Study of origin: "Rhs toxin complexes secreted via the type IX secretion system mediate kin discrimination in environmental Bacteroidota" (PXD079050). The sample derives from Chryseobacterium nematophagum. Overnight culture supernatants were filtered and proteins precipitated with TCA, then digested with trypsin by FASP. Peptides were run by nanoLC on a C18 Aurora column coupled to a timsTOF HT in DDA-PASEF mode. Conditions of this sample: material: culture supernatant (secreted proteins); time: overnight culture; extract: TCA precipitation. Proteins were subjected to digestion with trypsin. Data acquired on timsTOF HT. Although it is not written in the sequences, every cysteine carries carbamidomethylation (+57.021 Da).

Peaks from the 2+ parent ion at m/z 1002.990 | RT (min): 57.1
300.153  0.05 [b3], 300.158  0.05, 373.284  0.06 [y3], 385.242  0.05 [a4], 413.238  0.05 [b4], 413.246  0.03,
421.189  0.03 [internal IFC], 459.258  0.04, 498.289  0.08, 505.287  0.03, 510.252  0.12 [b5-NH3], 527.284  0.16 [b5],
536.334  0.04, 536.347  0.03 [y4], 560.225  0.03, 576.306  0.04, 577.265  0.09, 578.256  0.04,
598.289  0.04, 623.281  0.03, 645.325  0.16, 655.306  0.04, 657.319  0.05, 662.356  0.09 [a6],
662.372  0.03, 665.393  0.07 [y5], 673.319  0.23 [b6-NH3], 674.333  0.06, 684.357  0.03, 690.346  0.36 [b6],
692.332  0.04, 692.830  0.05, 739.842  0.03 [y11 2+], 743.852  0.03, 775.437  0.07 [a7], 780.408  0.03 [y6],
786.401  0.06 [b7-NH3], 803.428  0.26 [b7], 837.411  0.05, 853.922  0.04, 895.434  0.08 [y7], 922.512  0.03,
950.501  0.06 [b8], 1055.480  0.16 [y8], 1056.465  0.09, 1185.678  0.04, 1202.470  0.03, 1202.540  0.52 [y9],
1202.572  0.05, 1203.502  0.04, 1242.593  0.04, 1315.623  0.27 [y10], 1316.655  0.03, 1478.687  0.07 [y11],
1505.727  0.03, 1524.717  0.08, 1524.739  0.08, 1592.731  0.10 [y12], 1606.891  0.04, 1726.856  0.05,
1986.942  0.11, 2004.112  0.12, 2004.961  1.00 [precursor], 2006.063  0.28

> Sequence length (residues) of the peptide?
16 residues.

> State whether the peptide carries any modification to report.
No, nothing to report.

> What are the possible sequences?
LGEINYIFCDDEYLLK
Match probability: 0.99